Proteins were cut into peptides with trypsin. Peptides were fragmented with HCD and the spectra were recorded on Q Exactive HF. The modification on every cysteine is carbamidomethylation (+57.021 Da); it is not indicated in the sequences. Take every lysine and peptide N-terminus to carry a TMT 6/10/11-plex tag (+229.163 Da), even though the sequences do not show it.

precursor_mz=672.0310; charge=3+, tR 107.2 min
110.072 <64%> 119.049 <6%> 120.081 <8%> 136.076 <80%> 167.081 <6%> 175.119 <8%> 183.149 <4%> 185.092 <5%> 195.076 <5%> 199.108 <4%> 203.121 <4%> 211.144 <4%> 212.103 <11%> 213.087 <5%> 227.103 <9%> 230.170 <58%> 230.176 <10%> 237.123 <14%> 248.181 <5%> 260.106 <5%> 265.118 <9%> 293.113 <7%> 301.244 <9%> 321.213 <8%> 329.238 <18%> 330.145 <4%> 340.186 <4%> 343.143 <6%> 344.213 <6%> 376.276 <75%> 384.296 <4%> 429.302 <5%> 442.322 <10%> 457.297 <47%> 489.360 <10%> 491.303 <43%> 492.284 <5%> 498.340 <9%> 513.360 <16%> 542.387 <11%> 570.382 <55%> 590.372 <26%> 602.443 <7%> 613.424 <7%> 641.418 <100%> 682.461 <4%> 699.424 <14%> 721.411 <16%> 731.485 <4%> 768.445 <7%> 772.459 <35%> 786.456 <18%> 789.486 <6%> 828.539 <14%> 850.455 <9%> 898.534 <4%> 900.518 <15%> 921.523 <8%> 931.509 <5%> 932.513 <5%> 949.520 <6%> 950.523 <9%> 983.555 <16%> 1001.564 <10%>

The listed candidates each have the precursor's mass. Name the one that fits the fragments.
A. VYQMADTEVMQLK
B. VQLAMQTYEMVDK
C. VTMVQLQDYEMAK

Candidate B.

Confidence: high, 99%
Peak identities: b4 at 641.42, immonium Y at 136.08, y1 at 376.28, cleaved tag at 230.17, b3 at 570.38, b2 at 457.30, y2 at 491.30, b5 at 772.46, y3 at 590.37, b1 at 329.24, y4 at 721.41, b7-H2O at 983.56, b6 at 900.52, int TY-CO at 237.12, a3 at 542.39, b7 at 1001.56, int TY at 265.12, y5 at 850.46, a1 at 301.24, int YE at 293.11, a4 at 613.42, a2 at 429.30, int MQ at 260.11
Likely interfering peptide: NLLESYHVPELIK (3+), giving y2 at 489.36, y3 at 602.44, b4 at 699.42, y4 at 731.49, b5 at 786.46, y5 at 828.54, b6 at 949.52